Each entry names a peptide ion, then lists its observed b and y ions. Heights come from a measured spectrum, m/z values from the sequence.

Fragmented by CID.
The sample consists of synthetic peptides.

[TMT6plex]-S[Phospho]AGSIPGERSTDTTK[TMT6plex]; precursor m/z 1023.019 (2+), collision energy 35
376.276,12 = y1;
397.169,4 = b1;
477.323,7 = y2;
519.293,1 = y7^2;
525.227,4 = b3;
578.371,100 = y3;
582.784,5 = b9^2;
612.259,3 = b4;
626.300,1 = b10^2;
660.852,3 = y10^2;
676.824,9 = b11^2;
693.398,7 = y4;
717.393,3 = y11^2;
725.343,3 = b5;
760.910,1 = y12^2;
789.420,3 = y13^2;
794.446,11 = y5;
824.939,23 = y14^2;
835.385,2 = b14^2;
879.417,2 = b7;
881.478,11 = y6;
1008.460,8 = b8;
1037.579,18 = y7;
1164.561,2 = b9;
1166.621,2 = y8;
1223.643,3 = y9;
1251.593,2 = b10;
1320.696,69 = y10;
1352.641,3 = b11;
1433.780,8 = y11;
1467.668,33 = b12;
1520.812,3 = y12;
1577.833,4 = y13;
1648.870,8 = y14

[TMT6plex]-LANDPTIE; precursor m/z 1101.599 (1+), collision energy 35
343.254,3 = b1;
414.291,4 = b2;
528.334,7 = b3;
643.361,100 = b4;
841.462,9 = b6;
954.546,24 = b7

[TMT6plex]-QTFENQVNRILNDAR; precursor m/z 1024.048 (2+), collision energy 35
358.229,5 = b1;
361.183,2 = y3;
429.251,3 = y7^2;
459.276,3 = b2;
475.226,3 = y4;
588.310,3 = y5;
606.345,3 = b3;
656.858,3 = y11^2;
673.854,2 = b9^2;
701.394,5 = y6;
730.396,2 = b10^2;
735.387,20 = b4;
786.938,3 = b11^2;
794.913,3 = y13^2;
843.960,3 = b12^2;
845.437,4 = y14^2;
849.430,5 = b5;
857.495,5 = y7;
901.473,34 = b13^2;
936.992,12 = b14^2;
971.538,2 = y8;
977.489,5 = b6;
1070.607,1 = y9;
1076.557,5 = b7;
1190.600,3 = b8;
1198.665,2 = y10;
1312.708,11 = y11;
1346.701,3 = b9;
1459.786,2 = b10;
1572.870,3 = b11;
1588.819,1 = y13;
1686.912,3 = b12;
1689.867,1 = y14;
1801.939,100 = b13;
1872.977,9 = b14

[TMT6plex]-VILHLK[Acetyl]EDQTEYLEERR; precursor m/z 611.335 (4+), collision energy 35
175.119,2 = y1;
230.635,14 = y3^2;
325.890,1 = b6^3;
329.239,12 = b1;
331.220,6 = y2;
346.736,39 = b4^2;
351.698,1 = y5^2;
365.852,2 = y8^3;
403.279,12 = b5^2;
407.246,7 = b8^3;
408.539,1 = y9^3;
433.230,36 = y6^2;
442.323,26 = b2;
446.881,4 = y10^3;
449.933,3 = b9^3;
460.263,13 = y3;
483.615,3 = b10^3;
488.331,16 = b6^2;
497.751,10 = y7^2;
526.629,11 = b11^3;
546.597,7 = y12^3;
548.275,17 = y8^2;
552.853,12 = b7^2;
555.407,69 = b3;
580.984,5 = b12^3;
584.292,79 = y13^3;
629.978,17 = y14^3;
661.693,5 = b14^3;
669.818,22 = y10^2;
674.395,11 = b9^2;
692.466,29 = b4;
702.389,8 = y5;
704.707,2 = b15^3;
705.367,3 = y16^3;
734.339,30 = y11^2;
756.741,14 = b16^3;
789.440,30 = b11^2;
805.550,10 = b5;
819.392,100 = y12^2;
865.453,7 = y6;
870.972,7 = b12^2;
875.934,86 = y13^2;
944.463,4 = y14^2;
975.655,2 = b6;
992.035,10 = b14^2;
994.495,6 = y7;
1001.005,2 = y15^2;
1056.557,19 = b15^2;
1057.547,3 = y16^2;
1095.543,3 = y8;
1104.698,1 = b7;
1219.725,1 = b8;
1347.783,1 = b9

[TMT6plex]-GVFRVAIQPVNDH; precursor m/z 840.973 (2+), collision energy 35
385.147,2 = y3;
496.762,2 = y9^2;
550.843,4 = b8^2;
581.268,9 = y5;
599.369,2 = b9^2;
648.903,4 = b10^2;
689.430,1 = b4;
705.925,6 = b11^2;
763.438,100 = b12^2;
788.498,2 = b5;
822.410,2 = y7;
859.535,2 = b6;
972.619,7 = b7;
1100.678,21 = b8;
1296.799,4 = b10;
1410.842,2 = b11;
1525.869,4 = b12

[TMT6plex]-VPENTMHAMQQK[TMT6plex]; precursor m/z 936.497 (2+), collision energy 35
329.239,21 = b1;
376.276,9 = y1;
486.268,3 = y6^2;
504.334,6 = y2;
551.789,1 = y7^2;
555.334,8 = b3;
632.393,11 = y3;
659.334,4 = y9^2;
669.377,2 = b4;
748.863,3 = b11^2;
763.433,33 = y4;
770.425,5 = b5;
772.382,100 = y11^2;
834.471,24 = y5;
901.465,12 = b6;
971.529,27 = y6;
1038.524,10 = b7;
1102.570,8 = y7;
1109.561,7 = b8;
1203.618,6 = y8;
1240.602,6 = b9;
1317.661,9 = y9;
1368.660,5 = b10;
1496.719,6 = b11;
1543.756,64 = y11